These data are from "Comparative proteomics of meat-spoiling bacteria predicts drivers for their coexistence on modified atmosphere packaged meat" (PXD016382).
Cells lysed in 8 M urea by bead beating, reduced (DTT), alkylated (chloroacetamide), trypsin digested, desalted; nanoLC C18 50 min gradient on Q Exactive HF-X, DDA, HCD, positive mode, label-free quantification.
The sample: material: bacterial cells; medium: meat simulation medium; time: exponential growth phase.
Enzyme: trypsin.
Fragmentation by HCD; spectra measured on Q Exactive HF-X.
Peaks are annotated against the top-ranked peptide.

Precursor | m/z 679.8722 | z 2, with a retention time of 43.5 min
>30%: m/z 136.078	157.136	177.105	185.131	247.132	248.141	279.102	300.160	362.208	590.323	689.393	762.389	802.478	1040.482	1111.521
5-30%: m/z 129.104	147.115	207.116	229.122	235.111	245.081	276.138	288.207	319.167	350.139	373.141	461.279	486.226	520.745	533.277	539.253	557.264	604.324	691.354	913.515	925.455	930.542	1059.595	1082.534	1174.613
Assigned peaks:
- 147.12: y1 +K
- 362.21: y3 +NT
- 461.28: y4 +V
- 590.32: y5 +E
- 689.39: y6 +V
- 802.48: y7 +L
- 930.54: y8 +Q
- 1174.61: y10 +DE
- 185.13: b2 +AL
- 300.16: b3 +D
- 557.26: b5 +EQ
- 129.10: y1-18
- 913.52: y8-17
- 539.25: b5-18
- 157.14: a2
- 373.14: int. DEQ
- 486.23: int. LDEQ
Suggested sequence: ALDEQLVEVNTK
Chance of being right: 0.99
Theoretical neutral mass: 1357.7089 Da | Intensity explained: 42% | Cleavages seen: 9 of 11 | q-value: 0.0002 | Precursor neutral mass: 1357.730 Da | Residues whose order the peaks leave open: A1-L2, N10-T11